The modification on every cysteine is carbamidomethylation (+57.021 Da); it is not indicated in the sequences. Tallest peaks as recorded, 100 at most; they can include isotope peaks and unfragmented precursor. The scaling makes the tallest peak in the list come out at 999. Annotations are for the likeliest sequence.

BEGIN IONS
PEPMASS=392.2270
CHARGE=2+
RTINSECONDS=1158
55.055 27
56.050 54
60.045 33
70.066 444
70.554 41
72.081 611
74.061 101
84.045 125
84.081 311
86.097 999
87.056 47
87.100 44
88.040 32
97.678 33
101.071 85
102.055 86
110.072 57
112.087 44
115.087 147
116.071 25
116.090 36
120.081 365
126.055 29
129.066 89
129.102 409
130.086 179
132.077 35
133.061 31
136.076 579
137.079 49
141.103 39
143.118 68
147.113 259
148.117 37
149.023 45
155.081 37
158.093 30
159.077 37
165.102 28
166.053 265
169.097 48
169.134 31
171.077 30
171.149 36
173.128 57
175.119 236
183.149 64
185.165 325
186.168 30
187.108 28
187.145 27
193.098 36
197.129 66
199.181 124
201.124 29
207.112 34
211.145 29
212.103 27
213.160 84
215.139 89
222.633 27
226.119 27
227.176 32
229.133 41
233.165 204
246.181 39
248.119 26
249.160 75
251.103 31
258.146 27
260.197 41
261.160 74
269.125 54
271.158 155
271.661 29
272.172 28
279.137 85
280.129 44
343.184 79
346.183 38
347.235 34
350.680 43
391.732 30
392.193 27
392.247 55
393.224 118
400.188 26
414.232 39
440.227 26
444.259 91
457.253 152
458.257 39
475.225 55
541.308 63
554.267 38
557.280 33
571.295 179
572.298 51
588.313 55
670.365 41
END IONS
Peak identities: 175.119 (y1 +R), 457.253 (y4 +PAN), 229.133 (y4(2+)), 571.295 (y5 +N), 670.365 (y6 +V), 213.160 (b2 +LV), 158.093 (y1-17), 440.227 (y4-17), 554.267 (y5-17), 185.165 (a2), 70.066 (Imm-P), 72.081 (Imm-V), 86.097 (Imm-L/I), 87.056 (Imm-N), 112.087 (Imm-R-17), 87.100 (Imm-L/I iso1), 186.168 (a2 iso1), 458.257 (y4 iso1), 572.298 (y5 iso1)
Proposed sequence: LVNPANR - 80%
Precursor neutral mass: 782.439 Da

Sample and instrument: The sample was digested using trypsin. Run on Q Exactive Plus, fragmented with HCD.